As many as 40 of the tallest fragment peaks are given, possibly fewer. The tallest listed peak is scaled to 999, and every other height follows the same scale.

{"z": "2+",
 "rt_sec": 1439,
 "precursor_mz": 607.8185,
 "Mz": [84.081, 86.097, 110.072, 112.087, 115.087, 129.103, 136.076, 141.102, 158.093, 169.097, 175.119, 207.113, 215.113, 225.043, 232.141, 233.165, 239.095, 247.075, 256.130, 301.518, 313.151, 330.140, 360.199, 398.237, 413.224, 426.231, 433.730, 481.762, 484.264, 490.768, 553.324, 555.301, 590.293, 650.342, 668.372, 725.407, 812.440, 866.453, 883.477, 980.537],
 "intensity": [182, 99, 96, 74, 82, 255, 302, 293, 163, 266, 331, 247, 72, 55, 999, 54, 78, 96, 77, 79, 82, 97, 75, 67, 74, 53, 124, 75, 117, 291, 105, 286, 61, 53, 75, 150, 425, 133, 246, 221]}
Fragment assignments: 86.097: imm. L/I, 110.072: imm. H, 112.087: imm. R-NH3, 136.076: imm. Y, 141.102: internal PA-CO, 158.093: y1-NH3, 169.097: internal PA, 175.119: y1, 207.113: a2, 256.130: internal PAS, 313.151: internal PASG, 413.224: y3, 433.730: y9-NH3++, 481.762: y10-H2O++, 484.264: y4, 490.768: y10++, 555.301: y5, 725.407: y7, 812.440: y8, 866.453: y9-NH3, 883.477: y9, 980.537: y10
Ranked matches:
  AYPASGIAATHR	confident, 99%
Error: +1.7 ppm; Intensity explained: 62%; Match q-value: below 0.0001; Species: Streptomyces peucetius; Order not fixed by the main ion series: A1-Y2, G6-I7, T10-H11

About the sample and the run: Source species: Streptomyces peucetius subsp. caesius. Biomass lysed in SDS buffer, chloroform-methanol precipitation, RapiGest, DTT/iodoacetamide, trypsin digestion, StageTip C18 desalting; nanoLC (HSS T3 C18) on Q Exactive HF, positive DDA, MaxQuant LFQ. Digestion was done with trypsin. Spectra were recorded on Q Exactive HF using HCD fragmentation.